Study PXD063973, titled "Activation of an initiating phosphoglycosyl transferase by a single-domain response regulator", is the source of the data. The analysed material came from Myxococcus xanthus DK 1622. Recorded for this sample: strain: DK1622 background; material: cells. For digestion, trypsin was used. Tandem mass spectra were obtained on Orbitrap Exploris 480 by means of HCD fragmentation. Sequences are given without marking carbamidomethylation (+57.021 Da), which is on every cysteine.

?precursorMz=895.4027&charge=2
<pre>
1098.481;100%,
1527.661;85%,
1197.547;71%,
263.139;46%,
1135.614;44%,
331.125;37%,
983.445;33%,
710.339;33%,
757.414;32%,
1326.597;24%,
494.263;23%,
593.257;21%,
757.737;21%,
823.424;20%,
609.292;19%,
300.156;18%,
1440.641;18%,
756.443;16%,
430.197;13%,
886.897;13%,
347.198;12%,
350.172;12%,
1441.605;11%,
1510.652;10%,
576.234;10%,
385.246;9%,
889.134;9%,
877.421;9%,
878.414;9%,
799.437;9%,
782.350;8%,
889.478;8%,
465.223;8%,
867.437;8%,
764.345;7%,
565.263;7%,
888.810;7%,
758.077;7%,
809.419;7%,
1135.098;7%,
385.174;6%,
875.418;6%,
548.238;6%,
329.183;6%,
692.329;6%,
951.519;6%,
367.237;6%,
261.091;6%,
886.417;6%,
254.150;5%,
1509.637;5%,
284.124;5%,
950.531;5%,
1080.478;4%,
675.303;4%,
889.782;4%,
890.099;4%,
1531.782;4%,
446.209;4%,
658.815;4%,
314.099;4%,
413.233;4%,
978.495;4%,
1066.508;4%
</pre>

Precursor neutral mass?
From (m/z − 1.00728) × 2 we get 1788.791 Da.

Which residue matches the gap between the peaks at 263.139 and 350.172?
Gap: 87.033 | Match: serine (S) | Residue mass: 87.032

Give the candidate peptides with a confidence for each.
YVSNEVDCLTDFEAK
Chance of being right: 99%

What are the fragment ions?
* 263.14 = b2
* 329.18 = y3-H2O
* 331.13 = int(SNE)
* 347.20 = y3
* 350.17 = b3
* 430.20 = int(VSNE)
* 446.21 = b4-H2O
* 494.26 = y4
* 565.26 = a5
* 576.23 = b5-NH3
* 593.26 = b5
* 609.29 = y5
* 675.30 = b6-NH3
* 692.33 = b6
* 710.34 = y6
* 764.35 = y13++
* 823.42 = y7
* 886.90 = parent-NH3++
* 983.45 = y8
* 1080.48 = b9
* 1098.48 = y9
* 1197.55 = y10
* 1326.60 = y11
* 1440.64 = y12
* 1510.65 = y13-NH3
* 1527.66 = y13